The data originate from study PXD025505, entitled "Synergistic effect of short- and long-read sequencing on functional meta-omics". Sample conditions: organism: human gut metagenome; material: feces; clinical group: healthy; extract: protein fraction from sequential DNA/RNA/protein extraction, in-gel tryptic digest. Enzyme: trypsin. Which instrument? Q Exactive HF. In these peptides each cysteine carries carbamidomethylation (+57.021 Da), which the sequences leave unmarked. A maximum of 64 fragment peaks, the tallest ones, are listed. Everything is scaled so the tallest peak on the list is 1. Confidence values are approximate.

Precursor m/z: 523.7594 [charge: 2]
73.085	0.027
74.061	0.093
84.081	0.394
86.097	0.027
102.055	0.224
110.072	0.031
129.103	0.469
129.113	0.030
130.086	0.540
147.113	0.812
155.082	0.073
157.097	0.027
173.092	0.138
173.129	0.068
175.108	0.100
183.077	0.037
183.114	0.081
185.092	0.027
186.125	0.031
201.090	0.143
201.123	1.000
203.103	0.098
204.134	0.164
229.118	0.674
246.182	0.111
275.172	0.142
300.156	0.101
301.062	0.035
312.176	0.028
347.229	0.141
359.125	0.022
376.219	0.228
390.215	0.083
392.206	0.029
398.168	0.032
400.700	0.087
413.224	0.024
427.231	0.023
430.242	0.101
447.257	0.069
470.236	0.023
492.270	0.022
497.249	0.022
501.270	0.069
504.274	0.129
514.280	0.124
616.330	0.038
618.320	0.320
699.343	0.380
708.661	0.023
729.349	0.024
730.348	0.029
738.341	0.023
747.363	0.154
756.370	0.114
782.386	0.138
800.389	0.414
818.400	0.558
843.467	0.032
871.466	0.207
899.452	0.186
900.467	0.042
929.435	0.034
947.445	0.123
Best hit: VEAENGATAGK
Probability correct: 99%
Also possible: none
PTMs: none; Molecular formula: C42H71N13O18; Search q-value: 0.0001; Neutral mass: 1045.504 Da; Residues whose order the peaks leave open: none
Annotated peaks:
ion	m/z
imm T	74.061
imm K-NH3	84.081
imm E	102.055
y1-H2O	129.103
y1-NH3	130.086
y1	147.113
internal-AT-H2O	155.082
internal-AT	173.092
y2-H2O	186.125
a2	201.123
y2	204.134
b2	229.118
y3	275.172
b3	300.156
y4	376.219
y9-H2O(2+)	400.700
y5	447.257
y6	504.274
y7	618.320
y8-H2O	729.349
y8	747.363
y9-H2O	800.389
y9	818.400
y10-H2O	929.435
y10	947.445